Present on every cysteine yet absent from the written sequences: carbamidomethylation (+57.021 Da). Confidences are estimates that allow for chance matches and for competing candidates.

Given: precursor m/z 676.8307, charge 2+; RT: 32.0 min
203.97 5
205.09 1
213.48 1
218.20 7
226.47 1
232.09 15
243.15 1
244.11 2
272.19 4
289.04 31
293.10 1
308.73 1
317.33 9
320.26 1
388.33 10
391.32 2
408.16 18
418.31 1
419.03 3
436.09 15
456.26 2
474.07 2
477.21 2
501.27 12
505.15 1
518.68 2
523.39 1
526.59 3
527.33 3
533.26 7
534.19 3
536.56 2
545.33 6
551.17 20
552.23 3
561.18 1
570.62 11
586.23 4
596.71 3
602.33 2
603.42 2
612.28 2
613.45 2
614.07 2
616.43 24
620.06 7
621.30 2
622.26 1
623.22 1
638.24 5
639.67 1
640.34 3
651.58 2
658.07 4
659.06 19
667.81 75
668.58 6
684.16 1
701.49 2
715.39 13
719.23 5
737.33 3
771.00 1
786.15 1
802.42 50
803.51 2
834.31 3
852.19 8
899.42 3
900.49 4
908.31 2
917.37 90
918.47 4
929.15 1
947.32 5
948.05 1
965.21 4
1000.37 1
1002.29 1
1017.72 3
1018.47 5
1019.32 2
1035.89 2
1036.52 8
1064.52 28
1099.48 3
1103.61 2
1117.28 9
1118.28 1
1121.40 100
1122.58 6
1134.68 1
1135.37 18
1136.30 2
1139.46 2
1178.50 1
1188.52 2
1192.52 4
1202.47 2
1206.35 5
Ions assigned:
  1121.40 y11+
  917.37 y9+
  667.81 precursor-H2O++
  802.42 y8+
  289.04 b3+
  1064.52 y10+
  616.43 y6+
  551.17 b5+
  408.16 a4+
  1135.37 b11+
  232.09 b2+
  436.09 b4+
  715.39 y7+
  501.27 y5+
  388.33 y4+
  1117.28 b11-H2O+
  317.33 y3+
  1036.52 b10+
  852.19 b8+
  218.20 y2+
  620.06 b6-H2O+
  1122.58 y11+ 13C
  1206.35 b12+
  203.97 a2+
  719.23 b7-H2O+
  638.24 b6+
  1018.47 b10-H2O+
  947.32 b9-H2O+
  965.21 b9+
  1192.52 y12+
  900.49 y9-NH3+
  918.47 y9+ 13C
  737.33 b7+
  834.31 b8-H2O+
  899.42 y9-H2O+
  552.23 b5+ 13C
  1019.32 b10-H2O+ 13C
  803.51 y8+ 13C
  1136.30 b11+ 13C
  1118.28 b11-H2O+ 13C
Sequences that fit:
1. CAGFDSVDLAVAK (confidence 99%)
PTMs: only the fixed ones; Chemical formula: C58H93N15O20S; Calculated monoisotopic mass: 1351.6442 Da; Error: +2.0 ppm; Intensity explained: 81%; Source protein: D-lactate dehydrogenase (ldhA, A0A136WBX3); Residues: 76-88; Organism: Anaerotignum neopropionicum

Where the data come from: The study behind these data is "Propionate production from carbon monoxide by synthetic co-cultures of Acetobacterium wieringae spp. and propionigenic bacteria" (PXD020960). The study covers Acetobacterium wieringae and Anaerotignum neopropionicum DSM 3847. The protein sample was treated with trypsin for digestion. Spectra were recorded on LTQ Orbitrap using CID fragmentation. Fragment masses are of low resolution, good to about 0.5 m/z.